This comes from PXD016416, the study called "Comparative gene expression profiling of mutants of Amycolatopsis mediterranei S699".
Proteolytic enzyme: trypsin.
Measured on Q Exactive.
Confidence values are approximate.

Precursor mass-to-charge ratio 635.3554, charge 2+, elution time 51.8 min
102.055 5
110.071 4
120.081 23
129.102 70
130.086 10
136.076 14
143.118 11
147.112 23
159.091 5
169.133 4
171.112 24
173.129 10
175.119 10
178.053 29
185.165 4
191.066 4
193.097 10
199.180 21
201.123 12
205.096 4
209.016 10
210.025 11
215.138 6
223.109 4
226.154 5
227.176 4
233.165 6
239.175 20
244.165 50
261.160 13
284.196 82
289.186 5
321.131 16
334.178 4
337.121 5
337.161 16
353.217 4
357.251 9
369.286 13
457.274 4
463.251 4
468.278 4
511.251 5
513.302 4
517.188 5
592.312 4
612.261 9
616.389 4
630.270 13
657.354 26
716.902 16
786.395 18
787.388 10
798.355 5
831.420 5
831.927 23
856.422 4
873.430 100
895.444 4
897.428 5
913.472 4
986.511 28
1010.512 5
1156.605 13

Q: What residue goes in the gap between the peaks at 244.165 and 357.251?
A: A difference of 113.086 is observed; it matches leucine or isoleucine (L/I), residue mass 113.084.

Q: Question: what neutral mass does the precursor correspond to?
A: M = (m/z − 1.00728) × 2 = 1268.696 Da.

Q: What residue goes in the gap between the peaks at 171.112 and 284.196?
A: Gap 113.084: leucine or isoleucine (L/I), residue mass 113.084.

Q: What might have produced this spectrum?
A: {"LGLLSEGDQLPK": "99%"}

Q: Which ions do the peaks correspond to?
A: {"147.11": "y1", "244.17": "y2", "357.25": "y3", "657.35": "y6", "786.40": "y7", "873.43": "y8", "986.51": "y9", "171.11": "b2", "284.20": "b3", "129.10": "y1-H2O", "130.09": "y1-NH3", "226.15": "y2-H2O", "468.28": "y4-NH3", "895.44": "b9-H2O", "143.12": "a2", "173.13": "int(LS-CO)", "199.18": "int(LL-CO)", "201.12": "int(LS)", "227.18": "int(LL)", "102.06": "imm. E"}
Looks chimeric with: FLLVATDGGYSK, 2+, precursor 635.84. Ions: b2 261.16, y5 511.25, y8 798.36, y9 897.43, y10 1010.51